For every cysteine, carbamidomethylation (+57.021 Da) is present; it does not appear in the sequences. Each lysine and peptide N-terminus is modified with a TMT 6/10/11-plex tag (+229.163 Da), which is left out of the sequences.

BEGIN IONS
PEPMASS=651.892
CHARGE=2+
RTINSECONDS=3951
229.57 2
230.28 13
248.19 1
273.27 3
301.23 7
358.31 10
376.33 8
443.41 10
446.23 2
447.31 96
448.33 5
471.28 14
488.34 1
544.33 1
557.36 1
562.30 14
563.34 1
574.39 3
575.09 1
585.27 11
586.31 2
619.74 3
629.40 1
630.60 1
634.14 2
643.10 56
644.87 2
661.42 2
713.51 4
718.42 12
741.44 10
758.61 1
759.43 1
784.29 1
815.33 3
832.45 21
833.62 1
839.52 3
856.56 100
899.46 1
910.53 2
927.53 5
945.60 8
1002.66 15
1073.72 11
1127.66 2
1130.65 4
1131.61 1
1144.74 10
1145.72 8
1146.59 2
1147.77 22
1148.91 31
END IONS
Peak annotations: 273.27 = a1+, 301.23 = b1+, 358.31 = b2+ or y1-H2O+, 376.33 = y1+, 443.41 = a3+, 447.31 = y2+, 448.33 = y2+ M+1, 471.28 = b3+, 562.30 = y3+, 563.34 = y3+ M+1, 585.27 = b4+, 586.31 = b4+ M+1, 643.10 = parent-H2O++, 713.51 = a6+, 718.42 = y5+, 741.44 = b6+, 815.33 = y6-NH3+, 832.45 = y6+, 833.62 = y6+ M+1, 839.52 = b7-NH3+, 856.56 = b7+, 945.60 = y7+, 1002.66 = y8+
Suggested sequence: AGINGVDAK
Chance of being right: 99%
Not ruled out: nothing close
Mods: only the fixed ones
Elemental formula: C51[13C]8H101N13[15N]2O17
Calculated monoisotopic mass: 1301.7709 Da
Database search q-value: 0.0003
From protein: 60S ribosomal protein L13 (PAPYR_9281, A0ABQ8UEC2)
Residues: 83-91
Taxon: Paratrimastix pyriformis
Neutral mass: 1301.769 Da

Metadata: organism=Paratrimastix pyriformis. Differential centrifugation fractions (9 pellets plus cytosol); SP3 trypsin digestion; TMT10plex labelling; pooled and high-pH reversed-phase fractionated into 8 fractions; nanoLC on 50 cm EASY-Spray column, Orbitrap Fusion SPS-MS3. Conditions of this sample: material: cells; tmt channels: differential centrifugation subcellular fractions (LOPIT). The digestion used trypsin. Instrument: Orbitrap Fusion; fragmentation: CID. Fragment tolerance: 0.5 m/z.